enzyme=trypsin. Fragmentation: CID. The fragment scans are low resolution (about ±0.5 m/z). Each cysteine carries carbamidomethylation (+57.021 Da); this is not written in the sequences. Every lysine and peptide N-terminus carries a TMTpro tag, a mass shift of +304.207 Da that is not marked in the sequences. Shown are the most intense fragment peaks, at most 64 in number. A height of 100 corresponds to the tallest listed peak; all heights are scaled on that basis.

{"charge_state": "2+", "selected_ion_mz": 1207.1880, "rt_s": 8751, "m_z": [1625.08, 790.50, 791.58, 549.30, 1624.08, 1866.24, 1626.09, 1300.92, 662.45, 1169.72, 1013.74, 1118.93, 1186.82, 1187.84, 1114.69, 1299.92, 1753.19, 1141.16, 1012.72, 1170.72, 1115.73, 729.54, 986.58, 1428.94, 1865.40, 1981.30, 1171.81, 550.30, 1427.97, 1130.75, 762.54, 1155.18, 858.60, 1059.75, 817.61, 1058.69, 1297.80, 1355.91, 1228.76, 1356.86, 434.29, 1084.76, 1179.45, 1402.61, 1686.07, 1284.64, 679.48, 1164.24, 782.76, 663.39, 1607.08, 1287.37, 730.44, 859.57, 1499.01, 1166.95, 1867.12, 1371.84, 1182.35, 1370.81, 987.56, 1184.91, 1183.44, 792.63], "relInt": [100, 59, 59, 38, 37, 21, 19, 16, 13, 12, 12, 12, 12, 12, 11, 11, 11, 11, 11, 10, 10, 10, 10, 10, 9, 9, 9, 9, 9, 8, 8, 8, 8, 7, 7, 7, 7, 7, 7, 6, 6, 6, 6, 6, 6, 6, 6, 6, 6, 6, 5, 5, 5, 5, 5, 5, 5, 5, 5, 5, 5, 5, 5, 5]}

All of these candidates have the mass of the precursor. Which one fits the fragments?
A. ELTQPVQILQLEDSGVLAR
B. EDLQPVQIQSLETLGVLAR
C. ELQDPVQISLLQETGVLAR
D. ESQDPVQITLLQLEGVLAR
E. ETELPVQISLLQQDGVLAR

It's B: EDLQPVQIQSLETLGVLAR. Matched b and y ions per candidate: 2 for A, 15 for B, 10 for C, 2 for D and 1 for E.

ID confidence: near certain, 99%
Matched peaks:
729.54  y7+
858.60  y8+
1058.69  y10+
1186.82  y11+
1299.92  y12+
1427.97  y13+
1624.08  y15+
1865.40  y17+
434.29  b1+
549.30  b2+
662.45  b3+
790.50  b4+
986.58  b6+
1114.69  b7+
1355.91  b9+
1169.72  y11-NH3+
1607.08  y15-NH3+
762.54  a4+
550.30  b2+ iso1
663.39  b3+ iso1
730.44  y7+ iso1
987.56  b6+ iso1
1170.72  y11-NH3+ iso1
1356.86  b9+ iso1